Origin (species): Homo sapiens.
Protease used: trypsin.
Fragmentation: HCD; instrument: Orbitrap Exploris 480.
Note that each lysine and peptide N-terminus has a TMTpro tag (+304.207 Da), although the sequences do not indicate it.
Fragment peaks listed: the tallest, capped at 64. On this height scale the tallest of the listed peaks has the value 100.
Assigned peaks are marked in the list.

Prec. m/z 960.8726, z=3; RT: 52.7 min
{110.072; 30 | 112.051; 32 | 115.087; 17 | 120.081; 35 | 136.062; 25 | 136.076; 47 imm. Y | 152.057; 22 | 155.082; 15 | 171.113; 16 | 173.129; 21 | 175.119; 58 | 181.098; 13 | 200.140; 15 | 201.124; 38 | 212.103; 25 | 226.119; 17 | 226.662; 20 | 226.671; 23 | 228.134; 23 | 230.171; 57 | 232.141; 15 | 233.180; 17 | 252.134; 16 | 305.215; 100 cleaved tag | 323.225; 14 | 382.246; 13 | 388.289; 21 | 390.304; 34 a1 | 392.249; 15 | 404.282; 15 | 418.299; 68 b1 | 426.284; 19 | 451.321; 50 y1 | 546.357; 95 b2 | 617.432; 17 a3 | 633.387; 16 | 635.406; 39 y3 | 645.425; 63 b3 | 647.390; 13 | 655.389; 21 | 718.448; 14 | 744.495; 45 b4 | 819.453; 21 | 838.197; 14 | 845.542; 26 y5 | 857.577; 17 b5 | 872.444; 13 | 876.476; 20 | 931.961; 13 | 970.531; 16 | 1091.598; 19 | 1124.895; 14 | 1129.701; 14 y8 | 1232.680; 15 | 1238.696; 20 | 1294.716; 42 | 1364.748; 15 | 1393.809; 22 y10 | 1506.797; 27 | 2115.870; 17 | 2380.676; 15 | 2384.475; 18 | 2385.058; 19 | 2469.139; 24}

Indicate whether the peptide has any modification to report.
None.

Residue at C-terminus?
K = lysine.

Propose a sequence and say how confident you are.
LQVVLNESNADTYAGRPLPSK - 99%

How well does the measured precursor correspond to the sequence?
We calculate m/z 960.8740, so the error is -1.5 ppm.